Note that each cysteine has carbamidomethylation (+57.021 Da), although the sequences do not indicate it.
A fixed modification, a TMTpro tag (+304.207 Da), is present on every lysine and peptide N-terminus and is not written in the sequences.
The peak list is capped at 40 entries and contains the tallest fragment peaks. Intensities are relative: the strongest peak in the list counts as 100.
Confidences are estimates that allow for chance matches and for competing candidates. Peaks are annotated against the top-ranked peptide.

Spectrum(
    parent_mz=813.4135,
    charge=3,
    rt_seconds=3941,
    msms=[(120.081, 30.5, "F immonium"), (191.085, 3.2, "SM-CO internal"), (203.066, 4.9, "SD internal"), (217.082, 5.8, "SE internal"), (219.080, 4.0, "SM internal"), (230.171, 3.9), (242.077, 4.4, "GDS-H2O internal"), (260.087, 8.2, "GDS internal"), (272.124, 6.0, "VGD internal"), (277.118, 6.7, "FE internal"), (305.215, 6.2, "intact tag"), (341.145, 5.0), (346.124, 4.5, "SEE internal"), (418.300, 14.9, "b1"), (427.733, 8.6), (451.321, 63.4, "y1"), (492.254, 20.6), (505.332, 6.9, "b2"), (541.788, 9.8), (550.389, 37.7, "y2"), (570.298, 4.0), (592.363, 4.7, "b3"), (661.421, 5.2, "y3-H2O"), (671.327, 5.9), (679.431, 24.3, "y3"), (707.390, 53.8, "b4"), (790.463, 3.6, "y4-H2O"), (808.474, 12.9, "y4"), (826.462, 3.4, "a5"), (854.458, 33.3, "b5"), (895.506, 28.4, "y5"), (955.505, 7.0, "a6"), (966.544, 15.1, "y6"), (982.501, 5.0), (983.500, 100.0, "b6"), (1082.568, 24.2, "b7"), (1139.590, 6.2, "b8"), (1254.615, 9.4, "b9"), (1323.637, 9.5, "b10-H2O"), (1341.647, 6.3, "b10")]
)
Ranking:
  ISSDFEVGDSMASEEVK	very high, 99%
Formula: C92[13C]14H170N20[15N]4O38S
Calculated monoisotopic mass: 2437.2180 Da
Precursor mass error: +0.3 ppm
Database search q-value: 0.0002
Protein: Conserved oligomeric Golgi complex subunit 4 (COG4, Q9H9E3)
Protein positions: 377-393
Organism: Homo sapiens
Precursor neutral mass: 2437.219 Da
Order not shown by the fragments: none

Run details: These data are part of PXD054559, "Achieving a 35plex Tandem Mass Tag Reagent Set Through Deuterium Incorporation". The biological material was derived from Homo sapiens. Experimental condition: material: cells. Proteolysis: trypsin. The fragments were produced by HCD.